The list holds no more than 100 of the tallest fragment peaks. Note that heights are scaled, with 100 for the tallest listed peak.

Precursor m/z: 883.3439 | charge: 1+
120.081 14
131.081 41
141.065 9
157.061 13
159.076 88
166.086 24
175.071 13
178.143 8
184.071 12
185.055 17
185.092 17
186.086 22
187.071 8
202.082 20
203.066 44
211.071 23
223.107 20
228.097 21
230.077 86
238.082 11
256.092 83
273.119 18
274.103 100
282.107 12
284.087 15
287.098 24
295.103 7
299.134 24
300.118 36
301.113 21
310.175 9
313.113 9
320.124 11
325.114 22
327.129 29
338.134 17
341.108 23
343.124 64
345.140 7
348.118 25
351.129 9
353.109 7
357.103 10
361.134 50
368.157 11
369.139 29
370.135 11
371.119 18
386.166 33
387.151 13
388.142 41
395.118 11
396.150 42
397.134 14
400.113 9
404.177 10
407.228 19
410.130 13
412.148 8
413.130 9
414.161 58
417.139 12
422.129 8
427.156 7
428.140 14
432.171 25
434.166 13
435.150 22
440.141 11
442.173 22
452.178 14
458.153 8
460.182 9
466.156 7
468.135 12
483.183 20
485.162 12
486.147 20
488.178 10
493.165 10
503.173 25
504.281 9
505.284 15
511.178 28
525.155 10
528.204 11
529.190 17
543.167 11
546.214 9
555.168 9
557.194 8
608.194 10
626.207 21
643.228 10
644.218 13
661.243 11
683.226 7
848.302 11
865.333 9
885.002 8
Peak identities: y1 166.086 | y2 223.107 | y3 338.134 | y4 452.178 | b2 159.076 | b3 274.103 | b4 361.134 | b5 432.171 | b6 546.214 | b7 661.243 | y3-H2O 320.124 | y4-H2O 434.166 | y4-NH3 435.150 | b4-H2O 343.124 | b5-H2O 414.161 | b6-H2O 528.204 | b6-NH3 529.190 | b7-H2O 643.228 | b7-NH3 644.218 | a2 131.081 | a5 404.177 | parent-H2O 865.333 | internal-SAN 273.119 | internal-NDG 287.098 | internal-AND 301.113 | internal-ADSA 345.140 | internal-DSAN 388.142 | Imm-F 120.081
Proposed peptide: SADSANDGF (0.99)
Precursor error: +1.2 ppm
Intensity explained: 38%
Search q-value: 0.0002
Measured neutral mass: 882.337 Da
Order not fixed by the main ion series: S1-A2

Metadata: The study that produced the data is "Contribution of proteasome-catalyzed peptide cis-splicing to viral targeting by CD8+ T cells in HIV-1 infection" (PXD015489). This one is from Homo sapiens. Recorded for this sample: strain: C8166; material: T cell line cells; treatment: HIV-1 IIIB infection; extract: HLA class I-bound peptides (W6/32 immunoprecipitation). Peptides analyzed as is, no protease digest. Mass spectrometer: Orbitrap Fusion Lumos.